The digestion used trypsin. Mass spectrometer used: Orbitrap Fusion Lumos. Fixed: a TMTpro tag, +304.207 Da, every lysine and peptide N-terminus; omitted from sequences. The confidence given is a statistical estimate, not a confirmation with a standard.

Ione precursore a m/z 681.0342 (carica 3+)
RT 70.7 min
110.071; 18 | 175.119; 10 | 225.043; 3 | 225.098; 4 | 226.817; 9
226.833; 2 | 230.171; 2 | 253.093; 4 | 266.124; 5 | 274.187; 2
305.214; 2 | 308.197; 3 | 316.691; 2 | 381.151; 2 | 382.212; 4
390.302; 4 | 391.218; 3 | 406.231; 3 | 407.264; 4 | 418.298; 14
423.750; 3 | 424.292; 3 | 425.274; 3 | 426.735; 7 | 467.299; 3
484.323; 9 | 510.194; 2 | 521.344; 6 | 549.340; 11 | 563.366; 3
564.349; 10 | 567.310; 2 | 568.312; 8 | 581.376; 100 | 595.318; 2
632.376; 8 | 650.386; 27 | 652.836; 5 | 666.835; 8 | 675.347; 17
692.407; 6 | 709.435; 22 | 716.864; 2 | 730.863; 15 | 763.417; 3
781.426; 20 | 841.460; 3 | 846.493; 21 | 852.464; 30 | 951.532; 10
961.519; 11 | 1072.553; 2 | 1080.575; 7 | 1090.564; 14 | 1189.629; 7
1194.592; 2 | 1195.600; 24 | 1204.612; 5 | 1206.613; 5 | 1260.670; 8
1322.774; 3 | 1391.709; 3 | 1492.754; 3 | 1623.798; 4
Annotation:
175.12  y1
274.19  y2
484.32  y4
581.38  y5
709.44  y6
846.49  y7
423.75  y7^2
961.52  y8
1090.56  y9
1189.63  y10
595.32  y10^2
1260.67  y11
1391.71  y12
1492.75  y13
1623.80  y14
418.30  b1
549.34  b2
650.39  b3
781.43  b4
852.46  b5
951.53  b6
1080.58  b7
1195.60  b8
666.84  b9^2
730.86  b10^2
467.30  y4-NH3
564.35  y5-NH3
692.41  y6-NH3
1072.55  y9-H2O
632.38  b3-H2O
763.42  b4-H2O
390.30  a1
521.34  a2
225.10  int. DH-CO
253.09  int. DH
266.12  int. HQ
308.20  int. PPL
381.15  int. DHQ
407.26  int. PPLV
510.19  int. EDHQ
110.07  imm H
305.21  tag ion
Ranked matches:
1) IMTMAVEDHQPPLVR: 99%
Calculated monoisotopic mass: 2040.0821 Da | Precursor error: -0.6 ppm | Share of listed intensity explained: 83% | Bonds covered: 13 of 14 | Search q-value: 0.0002 | Precursor neutral mass: 2040.081 Da | Order not shown by the fragments: P12-L13